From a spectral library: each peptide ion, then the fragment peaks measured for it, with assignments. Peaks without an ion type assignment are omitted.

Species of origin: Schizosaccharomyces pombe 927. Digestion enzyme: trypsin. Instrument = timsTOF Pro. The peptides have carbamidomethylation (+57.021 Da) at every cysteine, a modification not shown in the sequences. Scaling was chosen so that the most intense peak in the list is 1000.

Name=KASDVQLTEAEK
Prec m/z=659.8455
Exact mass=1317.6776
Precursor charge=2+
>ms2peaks
  274.103,202 int ASD
  344.184,188 int LTE
  347.195,93 y3
  385.171,133 b4-NH3
  402.200,150 b4
  413.224,78 b8-H2O²⁺
  501.269,249 b5
  577.284,831 y5
  629.320,105 b6
  651.337,265 precursor-NH3²⁺
  690.363,453 y6
  725.381,76 b7-NH3
  801.385,271 y7-NH3
  818.422,1000 y7
  843.449,104 b8
  972.515,86 b9
  1032.515,95 y9
  1119.553,178 y10
  1173.574,200 y11-NH3
$$$$
Confidence: 0.99

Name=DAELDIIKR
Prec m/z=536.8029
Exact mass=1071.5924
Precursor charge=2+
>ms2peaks
  265.190,23 y4²⁺
  286.186,37 y2-NH3
  298.103,23 b3-H2O
  303.214,74 y2
  316.111,81 b3
  340.151,12 int ELD-H2O
  358.159,15 int ELD
  399.272,19 y3-NH3
  416.300,162 y3
  443.770,55 y7²⁺
  471.247,31 int ELDI
  512.352,38 y4-NH3
  527.795,14 precursor-H2O²⁺
  529.380,380 y4
  544.222,80 b5
  626.398,13 y5-H2O
  627.388,63 y5-NH3
  644.408,1000 y5
  657.316,29 b6
  739.485,17 y6-H2O
  740.473,19 y6-NH3
  757.490,669 y6
  868.523,81 y7-H2O
  886.537,355 y7
  957.572,26 y8
  1072.596,121 precursor
$$$$
Confidence: 0.99